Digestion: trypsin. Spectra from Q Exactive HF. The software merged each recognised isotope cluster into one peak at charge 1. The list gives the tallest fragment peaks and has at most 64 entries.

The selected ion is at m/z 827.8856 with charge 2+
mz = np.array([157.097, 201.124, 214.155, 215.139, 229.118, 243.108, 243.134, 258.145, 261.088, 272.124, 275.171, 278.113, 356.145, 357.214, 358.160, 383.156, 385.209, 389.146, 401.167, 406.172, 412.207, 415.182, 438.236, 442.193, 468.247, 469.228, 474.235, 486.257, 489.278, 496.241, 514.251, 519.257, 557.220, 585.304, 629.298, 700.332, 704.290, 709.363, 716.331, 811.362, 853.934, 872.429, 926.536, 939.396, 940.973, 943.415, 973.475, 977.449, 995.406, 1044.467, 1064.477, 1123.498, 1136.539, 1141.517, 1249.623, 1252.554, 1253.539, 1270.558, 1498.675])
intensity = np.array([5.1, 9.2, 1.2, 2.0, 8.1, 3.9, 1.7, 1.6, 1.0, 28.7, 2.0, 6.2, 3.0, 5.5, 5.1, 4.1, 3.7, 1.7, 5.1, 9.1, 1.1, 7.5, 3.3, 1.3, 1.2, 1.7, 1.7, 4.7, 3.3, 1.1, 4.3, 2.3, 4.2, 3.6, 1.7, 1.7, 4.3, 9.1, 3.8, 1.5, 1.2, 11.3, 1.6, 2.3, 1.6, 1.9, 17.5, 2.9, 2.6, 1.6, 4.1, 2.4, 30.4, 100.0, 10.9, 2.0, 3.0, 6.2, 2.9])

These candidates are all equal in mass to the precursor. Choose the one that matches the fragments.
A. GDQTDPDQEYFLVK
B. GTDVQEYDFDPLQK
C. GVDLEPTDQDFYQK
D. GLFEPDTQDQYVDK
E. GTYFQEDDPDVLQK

Choice C (GVDLEPTDQDFYQK).

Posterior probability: 0.99
What each peak is: 157.097 is b2; 201.124 is int(DL-28); 215.139 is int(LE-28); 229.118 is int(DL); 243.134 is int(LE); 258.145 is y2-17; 272.124 is b3; 275.171 is y2; 357.214 is a4; 358.160 is int(DLE); 385.209 is b4; 438.236 is y3; 442.193 is int(PTDQ); 486.257 is a5; 496.241 is b5-18; 514.251 is b5; 557.220 is int(PTDQD); 585.304 is y4; 700.332 is y5; 704.290 is int(PTDQDF); 811.362 is y6-17; 943.415 is y7; 1044.467 is y8; 1123.498 is y9-18; 1141.517 is y9; 1252.554 is y10-18; 1253.539 is y10-17; 1270.558 is y10; 1498.675 is y12